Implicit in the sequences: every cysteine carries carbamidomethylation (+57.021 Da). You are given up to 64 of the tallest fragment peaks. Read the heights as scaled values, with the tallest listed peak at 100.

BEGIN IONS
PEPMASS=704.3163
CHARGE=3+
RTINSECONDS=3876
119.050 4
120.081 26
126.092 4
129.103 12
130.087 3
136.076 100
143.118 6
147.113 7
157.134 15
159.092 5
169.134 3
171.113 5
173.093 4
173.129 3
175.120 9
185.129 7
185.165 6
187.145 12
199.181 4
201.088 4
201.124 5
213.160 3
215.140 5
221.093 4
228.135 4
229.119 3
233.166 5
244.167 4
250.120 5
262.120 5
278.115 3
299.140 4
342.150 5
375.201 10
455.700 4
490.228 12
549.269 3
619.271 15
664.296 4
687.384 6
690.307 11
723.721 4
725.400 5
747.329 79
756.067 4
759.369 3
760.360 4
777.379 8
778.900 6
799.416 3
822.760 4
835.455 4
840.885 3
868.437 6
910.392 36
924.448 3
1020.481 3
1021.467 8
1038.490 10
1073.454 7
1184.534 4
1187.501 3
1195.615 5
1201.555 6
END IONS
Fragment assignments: y1 +R (175.120), y3 +AE (375.201), y4 +D (490.228), y5 +E (619.271), y6 +A (690.307), y7 +G (747.329), y8 +Y (910.392), y8(2+) (455.700), y9 +Y (1073.454), y10 +N (1187.501), b2 +LG (171.113), b5 +TNY (549.269), b6 +D (664.296), b7 +L (777.379), b8 +F (924.448), b9 +N (1038.490), b10 +Y (1201.555), b7-H2O (759.369), b7-NH3 (760.360), b9-H2O (1020.481), b9-NH3 (1021.467), b10-NH3 (1184.534), a2 (143.118), a3 (244.167), AE-CO internal (173.093), AE internal (201.088), DL-CO internal (201.124), YG internal (221.093), DL internal (229.119), NY-CO internal (250.120), FN internal (262.120), NY internal (278.115), Imm-F (120.081), Imm-Y (136.076)
Proposed peptides:
* LGTNYDLFNYYGAEDAER, probability 99%
Modifications: none
Chemical formula: C94H131N23O33
Explained intensity: 72%
Backbone bonds with an ion: 13 of 17
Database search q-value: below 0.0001
Measured neutral mass: 2109.927 Da

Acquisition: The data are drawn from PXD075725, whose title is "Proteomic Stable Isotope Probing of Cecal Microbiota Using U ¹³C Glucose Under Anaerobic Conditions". The sample: organism: mouse cecal microbiota; treatment: 100% U-13C glucose labelling; medium: deoxygenated M9 medium with 0.3 g/L sodium thioglycolate; setting: anaerobic incubation. Digested with trypsin. Instrument = Orbitrap Fusion Lumos; fragmentation = HCD.